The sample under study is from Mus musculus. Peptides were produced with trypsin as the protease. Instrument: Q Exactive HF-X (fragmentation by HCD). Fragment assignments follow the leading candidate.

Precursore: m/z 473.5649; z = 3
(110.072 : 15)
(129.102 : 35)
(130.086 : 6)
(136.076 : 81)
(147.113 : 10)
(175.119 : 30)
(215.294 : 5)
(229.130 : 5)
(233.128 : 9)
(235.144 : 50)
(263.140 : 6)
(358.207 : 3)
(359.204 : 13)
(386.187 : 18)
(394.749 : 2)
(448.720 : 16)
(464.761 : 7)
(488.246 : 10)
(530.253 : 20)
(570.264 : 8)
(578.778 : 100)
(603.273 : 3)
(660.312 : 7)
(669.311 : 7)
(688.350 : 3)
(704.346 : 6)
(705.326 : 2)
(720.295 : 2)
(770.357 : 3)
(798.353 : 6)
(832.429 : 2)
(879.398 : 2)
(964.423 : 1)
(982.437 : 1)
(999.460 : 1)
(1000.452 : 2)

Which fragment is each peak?
110.072 = Imm-H | 136.076 = Imm-Y | 175.119 = y1 | 235.144 = a2 | 263.140 = b2 | 359.204 = y3 | 386.187 = y9^3+ | 448.720 = y7^2+ | 488.246 = y4 | 530.253 = y8^2+ | 570.264 = b9-H2O^2+ | 578.778 = y9^2+ | 603.273 = y5 | 660.312 = b5 | 669.311 = internal PYHRD | 798.353 = internal PYHRDE

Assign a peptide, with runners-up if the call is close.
{"VYPYHRDEPSR": "very strong, 99%"}